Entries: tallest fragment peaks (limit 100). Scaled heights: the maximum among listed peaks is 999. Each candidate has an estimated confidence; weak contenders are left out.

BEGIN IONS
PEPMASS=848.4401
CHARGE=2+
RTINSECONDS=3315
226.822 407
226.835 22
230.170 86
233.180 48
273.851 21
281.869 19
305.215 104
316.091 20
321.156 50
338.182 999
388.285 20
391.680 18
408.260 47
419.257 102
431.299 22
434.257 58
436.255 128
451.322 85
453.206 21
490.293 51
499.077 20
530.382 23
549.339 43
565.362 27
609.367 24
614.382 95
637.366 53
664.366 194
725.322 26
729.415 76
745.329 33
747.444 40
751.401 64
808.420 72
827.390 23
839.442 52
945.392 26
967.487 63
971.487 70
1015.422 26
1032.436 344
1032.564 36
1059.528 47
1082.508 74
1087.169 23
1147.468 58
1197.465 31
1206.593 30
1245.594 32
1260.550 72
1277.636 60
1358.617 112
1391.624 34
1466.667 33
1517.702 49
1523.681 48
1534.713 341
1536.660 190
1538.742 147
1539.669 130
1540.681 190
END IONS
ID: (+304.21)-NAFNTDDYK(+304.21)
ID confidence: 90%
Modifications: a TMTpro tag on the N-terminus and a TMTpro tag on K9 | Formula: C63[13C]14H116N14[15N]4O24 | Calculated mass: 1694.8761 Da | Mass error: -6.2 ppm | Measured neutral mass: 1694.866 Da | Order not shown by the fragments: T5-D6
Marked peaks: intact tag at 305.215 | b1 at 419.257 | y2 at 614.382 | y1 at 451.322 | y3 at 729.415 | b7 at 1082.508 | b4 at 751.401 | b6 at 967.487 | y8 at 1277.636 | b3 at 637.366 | precursor-H2O^2+ at 839.442 | b2 at 490.293 | y6 at 1059.528 | b8 at 1245.594 | y7 at 1206.593 | a3 at 609.367
Likely interfering peptide: (+304.21)-MLDSGYNSADYR, charge 2, m/z 848.40; its peaks: y2 at 338.182 | y3 at 453.206 | b2 at 549.339 | b3 at 664.366 | y6 at 725.322 | b5 at 808.420 | b6 at 971.487 | y9 at 1032.436 | y10 at 1147.468 | y11 at 1260.550 | b10 at 1358.617

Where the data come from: Digested with trypsin. The peptides were measured on Orbitrap Fusion Lumos.